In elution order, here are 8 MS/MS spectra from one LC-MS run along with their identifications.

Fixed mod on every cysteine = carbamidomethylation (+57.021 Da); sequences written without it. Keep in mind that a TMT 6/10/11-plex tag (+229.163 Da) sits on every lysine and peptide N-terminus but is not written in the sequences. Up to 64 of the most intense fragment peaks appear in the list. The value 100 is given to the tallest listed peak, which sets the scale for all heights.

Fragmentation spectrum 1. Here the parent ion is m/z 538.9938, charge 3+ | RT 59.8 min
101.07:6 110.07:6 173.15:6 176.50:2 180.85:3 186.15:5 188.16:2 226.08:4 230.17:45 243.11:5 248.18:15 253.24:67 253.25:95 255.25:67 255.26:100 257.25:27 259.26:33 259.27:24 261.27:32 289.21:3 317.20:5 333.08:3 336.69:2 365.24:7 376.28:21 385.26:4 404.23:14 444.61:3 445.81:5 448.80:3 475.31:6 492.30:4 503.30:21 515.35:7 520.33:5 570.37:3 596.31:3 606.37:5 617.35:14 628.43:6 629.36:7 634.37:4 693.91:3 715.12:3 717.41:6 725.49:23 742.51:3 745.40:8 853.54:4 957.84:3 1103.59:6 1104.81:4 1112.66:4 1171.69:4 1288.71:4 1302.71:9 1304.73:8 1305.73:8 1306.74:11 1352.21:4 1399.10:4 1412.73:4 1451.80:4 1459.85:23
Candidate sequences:
- SSVNQQPLRK - 99%
Labelled peaks:
101.07 6 imm(Q)
110.07 6 ?
173.15 6 ?
176.50 2 ?
180.85 3 ?
186.15 5 ?
188.16 2 ?
226.08 4 ?
230.17 45 cleaved tag
243.11 5 ?
248.18 15 ?
253.24 67 ?
253.25 95 ?
255.25 67 ?
255.26 100 ?
257.25 27 ?
259.26 33 ?
259.27 24 ?
261.27 32 ?
289.21 3 a1
317.20 5 b1
333.08 3 ?
336.69 2 ?
365.24 7 ?
376.28 21 y1
385.26 4 ?
404.23 14 b2
444.61 3 ?
445.81 5 ?
448.80 3 ?
475.31 6 a3
492.30 4 ?
503.30 21 b3
515.35 7 y2-NH3
520.33 5 ?
570.37 3 ?
596.31 3 ?
606.37 5 y8²⁺
617.35 14 b4
628.43 6 y3-NH3
629.36 7 ?
634.37 4 ?
693.91 3 ?
715.12 3 ?
717.41 6 a5
725.49 23 y4-NH3
742.51 3 y4
745.40 8 b5
853.54 4 y5-NH3
957.84 3 ?
1103.59 6 ?
1104.81 4 ?
1112.66 4 y7
1171.69 4 ?
1288.71 4 ?
1302.71 9 ?
1304.73 8 ?
1305.73 8 ?
1306.74 11 ?
1352.21 4 ?
1399.10 4 ?
1412.73 4 ?
1451.80 4 ?
1459.85 23 ?

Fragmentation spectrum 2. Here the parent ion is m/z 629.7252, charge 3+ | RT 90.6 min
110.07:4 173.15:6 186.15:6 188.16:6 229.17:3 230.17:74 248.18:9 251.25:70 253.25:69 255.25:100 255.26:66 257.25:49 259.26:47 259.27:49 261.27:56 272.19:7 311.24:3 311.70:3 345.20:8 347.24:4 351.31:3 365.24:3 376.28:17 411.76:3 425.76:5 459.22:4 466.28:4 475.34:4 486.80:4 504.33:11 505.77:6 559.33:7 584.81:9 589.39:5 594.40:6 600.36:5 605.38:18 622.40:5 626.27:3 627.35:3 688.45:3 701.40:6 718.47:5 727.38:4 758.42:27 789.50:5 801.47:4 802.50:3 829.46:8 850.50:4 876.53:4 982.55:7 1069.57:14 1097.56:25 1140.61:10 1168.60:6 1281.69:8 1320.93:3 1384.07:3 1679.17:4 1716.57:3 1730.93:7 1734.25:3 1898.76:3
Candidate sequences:
- GVNKDINVNVK - 90%
Labelled peaks:
110.07 4 ?
173.15 6 ?
186.15 6 ?
188.16 6 ?
229.17 3 ?
230.17 74 cleaved tag
248.18 9 ?
251.25 70 ?
253.25 69 ?
255.25 100 ?
255.26 66 ?
257.25 49 ?
259.26 47 ?
259.27 49 ?
261.27 56 ?
272.19 7 ?
311.24 3 ?
311.70 3 ?
345.20 8 ?
347.24 4 ?
351.31 3 ?
365.24 3 ?
376.28 17 y1
411.76 3 ?
425.76 5 ?
459.22 4 ?
466.28 4 ?
475.34 4 y2
486.80 4 b5²⁺
504.33 11 ?
505.77 6 ?
559.33 7 ?
584.81 9 ?
589.39 5 y3
594.40 6 ?
600.36 5 b7²⁺
605.38 18 ?
622.40 5 ?
626.27 3 ?
627.35 3 ?
688.45 3 y4
701.40 6 ?
718.47 5 ?
727.38 4 ?
758.42 27 ?
789.50 5 ?
801.47 4 ?
802.50 3 y5
829.46 8 ?
850.50 4 ?
876.53 4 ?
982.55 7 ?
1069.57 14 ?
1097.56 25 ?
1140.61 10 ?
1168.60 6 ?
1281.69 8 ?
1320.93 3 ?
1384.07 3 ?
1679.17 4 ?
1716.57 3 ?
1730.93 7 ?
1734.25 3 ?
1898.76 3 ?

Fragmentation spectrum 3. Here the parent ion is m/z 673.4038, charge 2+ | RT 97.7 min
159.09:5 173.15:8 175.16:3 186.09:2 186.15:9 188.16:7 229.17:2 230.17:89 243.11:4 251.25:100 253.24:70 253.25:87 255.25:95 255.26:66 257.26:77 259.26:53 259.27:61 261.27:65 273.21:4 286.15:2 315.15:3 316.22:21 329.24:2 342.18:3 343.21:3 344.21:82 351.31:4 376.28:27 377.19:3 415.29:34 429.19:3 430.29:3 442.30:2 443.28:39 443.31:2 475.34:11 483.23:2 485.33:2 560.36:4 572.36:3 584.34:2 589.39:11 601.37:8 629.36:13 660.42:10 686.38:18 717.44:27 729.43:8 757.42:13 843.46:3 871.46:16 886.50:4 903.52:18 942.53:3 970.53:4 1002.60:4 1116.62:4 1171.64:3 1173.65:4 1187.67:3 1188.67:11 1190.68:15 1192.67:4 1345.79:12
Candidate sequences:
- NVWGANVK - 99%
Labelled peaks:
159.09 5 imm(W)
173.15 8 ?
175.16 3 ?
186.09 2 ?
186.15 9 ?
188.16 7 ?
229.17 2 ?
230.17 89 cleaved tag
243.11 4 internal GAN
251.25 100 ?
253.24 70 ?
253.25 87 ?
255.25 95 ?
255.26 66 ?
257.26 77 ?
259.26 53 ?
259.27 61 ?
261.27 65 ?
273.21 4 ?
286.15 2 ?
315.15 3 internal WGA
316.22 21 a1
329.24 2 ?
342.18 3 internal GANV
343.21 3 ?
344.21 82 b1
351.31 4 ?
376.28 27 y1
377.19 3 ?
415.29 34 a2
429.19 3 internal WGAN
430.29 3 ?
442.30 2 ?
443.28 39 b2
443.31 2 ?
475.34 11 y2
483.23 2 ?
485.33 2 ?
560.36 4 ?
572.36 3 y3-NH3
584.34 2 ?
589.39 11 y3
601.37 8 a3
629.36 13 b3
660.42 10 y4
686.38 18 b4
717.44 27 y5
729.43 8 a5
757.42 13 b5
843.46 3 a6
871.46 16 b6
886.50 4 y6-NH3
903.52 18 y6
942.53 3 ?
970.53 4 b7
1002.60 4 y7
1116.62 4 ?
1171.64 3 ?
1173.65 4 ?
1187.67 3 ?
1188.67 11 ?
1190.68 15 ?
1192.67 4 ?
1345.79 12 precursor

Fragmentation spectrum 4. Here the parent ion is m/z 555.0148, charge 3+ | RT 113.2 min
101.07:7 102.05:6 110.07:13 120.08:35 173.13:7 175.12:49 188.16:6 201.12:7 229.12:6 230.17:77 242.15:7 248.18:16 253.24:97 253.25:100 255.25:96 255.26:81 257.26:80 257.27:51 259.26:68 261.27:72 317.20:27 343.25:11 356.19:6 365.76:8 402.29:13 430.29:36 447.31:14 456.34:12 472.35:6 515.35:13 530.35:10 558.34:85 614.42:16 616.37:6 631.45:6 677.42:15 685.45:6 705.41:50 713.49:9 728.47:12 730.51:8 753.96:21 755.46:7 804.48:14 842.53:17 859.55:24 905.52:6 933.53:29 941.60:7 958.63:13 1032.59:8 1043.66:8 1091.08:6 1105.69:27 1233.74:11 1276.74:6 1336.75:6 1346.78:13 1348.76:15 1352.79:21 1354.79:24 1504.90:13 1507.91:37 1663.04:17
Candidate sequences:
- SLQFVEVVKR - 99%
Labelled peaks:
101.07 7 imm(Q)
102.05 6 imm(E)
110.07 13 ?
120.08 35 imm(F)
173.13 7 ?
175.12 49 y1
188.16 6 ?
201.12 7 ?
229.12 6 ?
230.17 77 cleaved tag
242.15 7 ?
248.18 16 ?
253.24 97 ?
253.25 100 ?
255.25 96 ?
255.26 81 ?
257.26 80 ?
257.27 51 ?
259.26 68 ?
261.27 72 ?
317.20 27 b1
343.25 11 ?
356.19 6 ?
365.76 8 y4²⁺
402.29 13 a2
430.29 36 b2
447.31 14 ?
456.34 12 ?
472.35 6 ?
515.35 13 y2-NH3
530.35 10 a3
558.34 85 b3
614.42 16 y3-NH3
616.37 6 ?
631.45 6 y3
677.42 15 a4
685.45 6 internal EVVK
705.41 50 b4
713.49 9 y4-NH3
728.47 12 ?
730.51 8 y4
753.96 21 ?
755.46 7 ?
804.48 14 b5
842.53 17 y5-NH3
859.55 24 y5
905.52 6 ?
933.53 29 b6
941.60 7 y6-NH3
958.63 13 y6
1032.59 8 b7
1043.66 8 ?
1091.08 6 ?
1105.69 27 y7
1233.74 11 y8
1276.74 6 ?
1336.75 6 ?
1346.78 13 ?
1348.76 15 ?
1352.79 21 ?
1354.79 24 ?
1504.90 13 ?
1507.91 37 ?
1663.04 17 precursor

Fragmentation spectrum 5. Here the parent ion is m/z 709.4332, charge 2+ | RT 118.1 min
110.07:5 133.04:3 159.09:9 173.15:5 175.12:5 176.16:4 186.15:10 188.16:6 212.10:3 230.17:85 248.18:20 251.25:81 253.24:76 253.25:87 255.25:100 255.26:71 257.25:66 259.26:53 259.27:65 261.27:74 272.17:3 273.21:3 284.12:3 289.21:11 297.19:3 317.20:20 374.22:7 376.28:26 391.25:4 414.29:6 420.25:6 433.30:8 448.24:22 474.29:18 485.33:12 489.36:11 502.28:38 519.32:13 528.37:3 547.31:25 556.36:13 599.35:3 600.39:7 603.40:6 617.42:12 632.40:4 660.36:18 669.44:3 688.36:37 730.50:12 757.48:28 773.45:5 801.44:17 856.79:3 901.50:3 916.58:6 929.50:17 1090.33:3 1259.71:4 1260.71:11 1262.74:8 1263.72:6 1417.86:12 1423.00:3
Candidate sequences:
- SGQWIQLK - 99%
Labelled peaks:
110.07 5 ?
133.04 3 ?
159.09 9 imm(W)
173.15 5 ?
175.12 5 ?
176.16 4 ?
186.15 10 ?
188.16 6 ?
212.10 3 ?
230.17 85 cleaved tag
248.18 20 ?
251.25 81 ?
253.24 76 ?
253.25 87 ?
255.25 100 ?
255.26 71 ?
257.25 66 ?
259.26 53 ?
259.27 65 ?
261.27 74 ?
272.17 3 ?
273.21 3 ?
284.12 3 ?
289.21 11 a1
297.19 3 ?
317.20 20 b1
374.22 7 b2
376.28 26 y1
391.25 4 ?
414.29 6 ?
420.25 6 ?
433.30 8 ?
448.24 22 ?
474.29 18 a3
485.33 12 ?
489.36 11 y2
502.28 38 b3
519.32 13 ?
528.37 3 ?
547.31 25 ?
556.36 13 ?
599.35 3 ?
600.39 7 y3-NH3
603.40 6 ?
617.42 12 y3
632.40 4 ?
660.36 18 a4
669.44 3 ?
688.36 37 b4
730.50 12 y4
757.48 28 ?
773.45 5 a5
801.44 17 b5
856.79 3 ?
901.50 3 ?
916.58 6 y5
929.50 17 b6
1090.33 3 ?
1259.71 4 ?
1260.71 11 ?
1262.74 8 ?
1263.72 6 ?
1417.86 12 precursor
1423.00 3 ?

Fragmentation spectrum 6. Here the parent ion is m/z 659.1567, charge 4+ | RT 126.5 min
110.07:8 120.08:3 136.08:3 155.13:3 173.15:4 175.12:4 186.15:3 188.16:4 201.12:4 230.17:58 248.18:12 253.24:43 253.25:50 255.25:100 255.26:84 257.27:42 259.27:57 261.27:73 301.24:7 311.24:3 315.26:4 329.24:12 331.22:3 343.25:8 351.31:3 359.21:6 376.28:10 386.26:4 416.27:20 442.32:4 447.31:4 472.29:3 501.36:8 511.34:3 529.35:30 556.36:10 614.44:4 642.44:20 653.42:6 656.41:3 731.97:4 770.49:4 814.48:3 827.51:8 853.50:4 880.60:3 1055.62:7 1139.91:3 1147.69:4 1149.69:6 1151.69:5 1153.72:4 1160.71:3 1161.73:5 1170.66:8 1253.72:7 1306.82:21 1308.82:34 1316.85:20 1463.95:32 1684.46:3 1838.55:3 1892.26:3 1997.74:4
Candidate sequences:
- VSLIQGIDDPKEFKK - 99%
Labelled peaks:
110.07 8 ?
120.08 3 imm(F)
136.08 3 ?
155.13 3 ?
173.15 4 ?
175.12 4 ?
186.15 3 ?
188.16 4 ?
201.12 4 ?
230.17 58 cleaved tag
248.18 12 ?
253.24 43 ?
253.25 50 ?
255.25 100 ?
255.26 84 ?
257.27 42 ?
259.27 57 ?
261.27 73 ?
301.24 7 a1
311.24 3 ?
315.26 4 ?
329.24 12 b1
331.22 3 ?
343.25 8 ?
351.31 3 ?
359.21 6 ?
376.28 10 y1
386.26 4 ?
416.27 20 b2
442.32 4 ?
447.31 4 ?
472.29 3 ?
501.36 8 a3
511.34 3 b3-H2O
529.35 30 b3
556.36 10 ?
614.44 4 a4
642.44 20 b4
653.42 6 ?
656.41 3 ?
731.97 4 ?
770.49 4 b5
814.48 3 ?
827.51 8 b6
853.50 4 ?
880.60 3 y3
1055.62 7 b8
1139.91 3 ?
1147.69 4 ?
1149.69 6 ?
1151.69 5 ?
1153.72 4 ?
1160.71 3 ?
1161.73 5 ?
1170.66 8 b9
1253.72 7 ?
1306.82 21 ?
1308.82 34 ?
1316.85 20 ?
1463.95 32 y6
1684.46 3 ?
1838.55 3 ?
1892.26 3 ?
1997.74 4 ?

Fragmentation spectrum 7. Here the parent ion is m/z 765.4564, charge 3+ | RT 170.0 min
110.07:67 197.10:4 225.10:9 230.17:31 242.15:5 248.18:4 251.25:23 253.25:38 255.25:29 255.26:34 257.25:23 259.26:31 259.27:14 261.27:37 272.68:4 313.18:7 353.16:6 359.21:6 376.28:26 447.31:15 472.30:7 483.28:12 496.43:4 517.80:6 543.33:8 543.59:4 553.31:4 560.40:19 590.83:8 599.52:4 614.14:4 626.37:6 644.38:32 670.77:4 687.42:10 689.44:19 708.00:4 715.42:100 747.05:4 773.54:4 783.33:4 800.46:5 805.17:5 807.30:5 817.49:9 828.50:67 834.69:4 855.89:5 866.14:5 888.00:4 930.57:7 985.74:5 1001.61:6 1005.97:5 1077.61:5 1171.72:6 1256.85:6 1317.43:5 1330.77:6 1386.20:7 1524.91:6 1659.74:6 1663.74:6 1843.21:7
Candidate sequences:
- EIATAIHSAGLALQELAK - 99%
Labelled peaks:
110.07 67 imm(H)
197.10 4 internal HS-CO
225.10 9 internal HS
230.17 31 cleaved tag
242.15 5 internal LQ
248.18 4 ?
251.25 23 ?
253.25 38 ?
255.25 29 ?
255.26 34 ?
257.25 23 ?
259.26 31 ?
259.27 14 ?
261.27 37 ?
272.68 4 ?
313.18 7 ?
353.16 6 internal HSAG
359.21 6 b1
376.28 26 y1
447.31 15 y2
472.30 7 b2
483.28 12 b7²⁺
496.43 4 ?
517.80 6 b8-H2O²⁺
543.33 8 b3
543.59 4 ?
553.31 4 b9-H2O²⁺
560.40 19 y3
590.83 8 b10²⁺
599.52 4 ?
614.14 4 ?
626.37 6 b4-H2O
644.38 32 b4
670.77 4 ?
687.42 10 a5
689.44 19 y4
708.00 4 ?
715.42 100 b5
747.05 4 ?
773.54 4 ?
783.33 4 ?
800.46 5 y5-NH3
805.17 5 ?
807.30 5 ?
817.49 9 y5
828.50 67 b6
834.69 4 ?
855.89 5 ?
866.14 5 ?
888.00 4 ?
930.57 7 y6
985.74 5 ?
1001.61 6 y7
1005.97 5 ?
1077.61 5 ?
1171.72 6 y9
1256.85 6 ?
1317.43 5 ?
1330.77 6 ?
1386.20 7 ?
1524.91 6 ?
1659.74 6 ?
1663.74 6 ?
1843.21 7 ?

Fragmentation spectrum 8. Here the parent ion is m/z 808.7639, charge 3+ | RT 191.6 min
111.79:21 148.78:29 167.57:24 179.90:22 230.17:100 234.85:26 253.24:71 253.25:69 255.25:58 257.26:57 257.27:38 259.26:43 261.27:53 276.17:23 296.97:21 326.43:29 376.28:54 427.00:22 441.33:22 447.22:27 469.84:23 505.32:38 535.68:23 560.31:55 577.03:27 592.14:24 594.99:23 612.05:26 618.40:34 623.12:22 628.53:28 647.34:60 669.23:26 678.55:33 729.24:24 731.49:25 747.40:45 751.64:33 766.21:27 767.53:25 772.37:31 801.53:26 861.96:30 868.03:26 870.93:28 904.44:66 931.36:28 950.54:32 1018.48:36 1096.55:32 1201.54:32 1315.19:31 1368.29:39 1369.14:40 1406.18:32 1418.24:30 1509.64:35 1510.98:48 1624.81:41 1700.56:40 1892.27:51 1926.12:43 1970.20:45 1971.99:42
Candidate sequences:
- GCLSQENMNLVMSLLEK - 99%
Labelled peaks:
111.79 21 ?
148.78 29 ?
167.57 24 ?
179.90 22 ?
230.17 100 cleaved tag
234.85 26 ?
253.24 71 ?
253.25 69 ?
255.25 58 ?
257.26 57 ?
257.27 38 ?
259.26 43 ?
261.27 53 ?
276.17 23 ?
296.97 21 ?
326.43 29 ?
376.28 54 y1
427.00 22 ?
441.33 22 ?
447.22 27 b2
469.84 23 ?
505.32 38 y2
535.68 23 ?
560.31 55 b3
577.03 27 ?
592.14 24 ?
594.99 23 ?
612.05 26 ?
618.40 34 y3
623.12 22 ?
628.53 28 ?
647.34 60 b4
669.23 26 ?
678.55 33 ?
729.24 24 ?
731.49 25 y4
747.40 45 ?
751.64 33 ?
766.21 27 ?
767.53 25 ?
772.37 31 ?
801.53 26 ?
861.96 30 ?
868.03 26 ?
870.93 28 ?
904.44 66 b6
931.36 28 ?
950.54 32 ?
1018.48 36 b7
1096.55 32 ?
1201.54 32 ?
1315.19 31 ?
1368.29 39 ?
1369.14 40 ?
1406.18 32 ?
1418.24 30 ?
1509.64 35 ?
1510.98 48 ?
1624.81 41 ?
1700.56 40 ?
1892.27 51 ?
1926.12 43 ?
1970.20 45 ?
1971.99 42 ?

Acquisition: The biological material was derived from Mytilus galloprovincialis. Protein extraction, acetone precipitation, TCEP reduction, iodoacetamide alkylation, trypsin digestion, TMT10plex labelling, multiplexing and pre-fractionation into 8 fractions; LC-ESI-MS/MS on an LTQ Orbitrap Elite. Experimental condition: material: oocytes; multiplexed conditions: seawater control, DMSO 1.5 M, ethylene glycol 1.5 M, each cryoprotectant with flash freezing or monitored slow freezing; fraction: 7. Digestion: trypsin. The instrument in this experiment was LTQ Orbitrap Elite.